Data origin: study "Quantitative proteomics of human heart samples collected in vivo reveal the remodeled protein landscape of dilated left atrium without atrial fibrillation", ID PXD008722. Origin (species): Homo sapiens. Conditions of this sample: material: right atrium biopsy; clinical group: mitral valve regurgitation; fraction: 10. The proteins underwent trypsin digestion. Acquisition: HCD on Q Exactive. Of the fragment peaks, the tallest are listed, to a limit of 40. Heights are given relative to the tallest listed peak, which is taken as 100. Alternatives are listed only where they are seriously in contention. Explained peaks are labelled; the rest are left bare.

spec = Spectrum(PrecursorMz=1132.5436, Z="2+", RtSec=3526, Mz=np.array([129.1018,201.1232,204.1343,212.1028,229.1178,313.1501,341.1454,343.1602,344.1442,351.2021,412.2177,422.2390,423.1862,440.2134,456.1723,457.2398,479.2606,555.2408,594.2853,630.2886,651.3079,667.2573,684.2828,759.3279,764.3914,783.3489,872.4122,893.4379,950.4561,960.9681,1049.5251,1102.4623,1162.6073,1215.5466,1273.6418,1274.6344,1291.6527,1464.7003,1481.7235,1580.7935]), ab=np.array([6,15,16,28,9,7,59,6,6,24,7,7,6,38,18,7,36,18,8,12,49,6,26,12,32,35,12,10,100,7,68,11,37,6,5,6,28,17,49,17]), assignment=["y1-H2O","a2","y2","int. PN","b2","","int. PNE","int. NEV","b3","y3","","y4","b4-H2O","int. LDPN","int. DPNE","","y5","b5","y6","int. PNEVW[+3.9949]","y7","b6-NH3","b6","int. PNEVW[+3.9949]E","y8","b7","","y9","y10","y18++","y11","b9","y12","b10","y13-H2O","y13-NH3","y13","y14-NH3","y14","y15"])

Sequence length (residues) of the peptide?
Peptide length = 21 residues.

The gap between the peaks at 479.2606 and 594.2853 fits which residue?
Between the peaks lies a gap of 115.0247, matching aspartate (D), for which the residue mass is 115.0269.

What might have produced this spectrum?
1. DLDPNEVW[+3.9949]EIVGELGDGAFGK: good

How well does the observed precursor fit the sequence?
The error is +3.6 ppm, given a calculated m/z of 1132.5395.

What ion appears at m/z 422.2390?
Peak at m/z 422.2390, assigned y4: the last 4 residues (AFGK), charge 1+.